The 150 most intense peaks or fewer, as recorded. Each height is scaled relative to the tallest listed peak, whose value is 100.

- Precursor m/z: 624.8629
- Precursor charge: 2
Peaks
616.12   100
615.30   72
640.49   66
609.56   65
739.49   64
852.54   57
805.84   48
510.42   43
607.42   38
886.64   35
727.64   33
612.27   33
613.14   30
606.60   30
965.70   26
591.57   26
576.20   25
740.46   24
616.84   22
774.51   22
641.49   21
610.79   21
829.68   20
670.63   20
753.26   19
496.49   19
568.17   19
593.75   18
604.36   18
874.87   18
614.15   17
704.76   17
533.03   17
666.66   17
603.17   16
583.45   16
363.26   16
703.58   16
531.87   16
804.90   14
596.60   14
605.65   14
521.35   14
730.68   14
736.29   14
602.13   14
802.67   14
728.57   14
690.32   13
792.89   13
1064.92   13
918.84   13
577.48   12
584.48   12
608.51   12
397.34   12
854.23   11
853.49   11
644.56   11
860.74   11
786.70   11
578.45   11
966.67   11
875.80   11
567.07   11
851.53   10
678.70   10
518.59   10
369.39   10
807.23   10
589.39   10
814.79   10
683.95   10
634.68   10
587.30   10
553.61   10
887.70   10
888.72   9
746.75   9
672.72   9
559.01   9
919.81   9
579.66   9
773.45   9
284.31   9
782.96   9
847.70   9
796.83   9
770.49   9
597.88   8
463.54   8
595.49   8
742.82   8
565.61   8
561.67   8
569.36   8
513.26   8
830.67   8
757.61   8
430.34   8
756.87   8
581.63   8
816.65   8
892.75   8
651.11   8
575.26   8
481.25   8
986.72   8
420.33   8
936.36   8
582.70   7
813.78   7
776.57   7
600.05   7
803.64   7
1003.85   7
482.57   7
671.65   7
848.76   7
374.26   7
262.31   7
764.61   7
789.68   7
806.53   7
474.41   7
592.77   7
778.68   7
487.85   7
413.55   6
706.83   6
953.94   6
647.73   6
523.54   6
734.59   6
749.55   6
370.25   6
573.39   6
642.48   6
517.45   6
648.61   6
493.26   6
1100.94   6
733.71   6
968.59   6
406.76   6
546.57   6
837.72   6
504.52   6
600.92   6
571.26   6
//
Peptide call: LAVLIVGYGSEK, 99%
PTMs: none; Explained intensity: 31%; Backbone bonds with an ion: 7 of 11; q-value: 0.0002; Measured neutral mass: 1247.711 Da; Order not shown by the fragments: L1-V3, S10-K12
What each peak is:
mz,ion
284.31,b3
363.26,y3
369.39,a4
397.34,b4
420.33,y4
482.57,a5
510.42,b5
583.45,y5
591.57,b6-H2O
609.56,b6
616.12,precursor-H2O++
640.49,y6
641.49,y6 iso1
666.66,b7
739.49,y7
740.46,y7 iso1
829.68,b8
830.67,b8 iso1
852.54,y8
853.49,y8 iso1
886.64,b9
887.70,b9 iso1
965.70,y9
966.67,y9 iso1

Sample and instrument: This sample is of Selaginella moellendorffii origin. Experimental condition: run type: fraction series; material: green tissue; extract: native protein extract, size exclusion chromatography; fraction: SEC fraction 12. The protease used was trypsin. The data come from Orbitrap Fusion Lumos. Fragment tolerance: 0.5 m/z.